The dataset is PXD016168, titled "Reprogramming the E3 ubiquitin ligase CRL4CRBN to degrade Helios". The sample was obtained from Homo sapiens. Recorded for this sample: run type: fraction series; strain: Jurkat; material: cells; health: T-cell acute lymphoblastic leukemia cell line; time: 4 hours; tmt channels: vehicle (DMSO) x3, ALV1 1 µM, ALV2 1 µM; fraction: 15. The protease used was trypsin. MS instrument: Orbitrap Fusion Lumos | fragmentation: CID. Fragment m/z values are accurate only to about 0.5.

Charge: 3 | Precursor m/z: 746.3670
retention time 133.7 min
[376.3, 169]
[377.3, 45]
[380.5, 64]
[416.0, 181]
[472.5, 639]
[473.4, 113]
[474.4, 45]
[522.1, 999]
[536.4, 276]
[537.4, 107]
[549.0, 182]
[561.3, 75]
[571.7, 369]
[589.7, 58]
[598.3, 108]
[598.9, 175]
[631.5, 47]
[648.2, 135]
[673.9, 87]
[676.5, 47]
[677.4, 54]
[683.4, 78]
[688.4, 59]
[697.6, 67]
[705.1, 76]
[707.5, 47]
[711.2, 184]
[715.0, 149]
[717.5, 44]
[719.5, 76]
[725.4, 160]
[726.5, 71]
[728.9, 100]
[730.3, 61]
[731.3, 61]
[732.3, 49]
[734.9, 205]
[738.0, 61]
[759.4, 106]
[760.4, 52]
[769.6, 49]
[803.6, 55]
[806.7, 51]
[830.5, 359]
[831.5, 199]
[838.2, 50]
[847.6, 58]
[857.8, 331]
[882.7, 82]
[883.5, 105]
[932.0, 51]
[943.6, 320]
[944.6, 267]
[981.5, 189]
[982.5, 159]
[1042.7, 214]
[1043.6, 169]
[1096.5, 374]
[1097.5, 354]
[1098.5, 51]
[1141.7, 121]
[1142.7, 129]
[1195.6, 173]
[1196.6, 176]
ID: [+229.1629]-DDDIAALVVDN[-17.0265]GSGM[+15.9949]C[+57.0215]K[+229.1629]
Chance of being right: 0.70
Other contenders: something unlisted (0.30)
Measured neutral mass: 2236.079 Da
Ion assignments:
- y1, 376.3
- y2, 536.4
- y3, 683.4
- y7, 981.5
- y8, 1096.5
- y8^2+, 549.0
- y9, 1195.6
- y9^2+, 598.3
- y10^2+, 648.2
- b4, 688.4
- b5, 759.4
- b6, 830.5
- b6^2+, 416.0
- b7, 943.6
- b7^2+, 472.5
- b8, 1042.7
- b8^2+, 522.1
- b9, 1141.7
- b9^2+, 571.7
- b11^2+, 677.4
- y1 isotope, 377.3
- y2 isotope, 537.4
- b5 isotope, 760.4
- b6 isotope, 831.5
- b8 isotope, 1043.6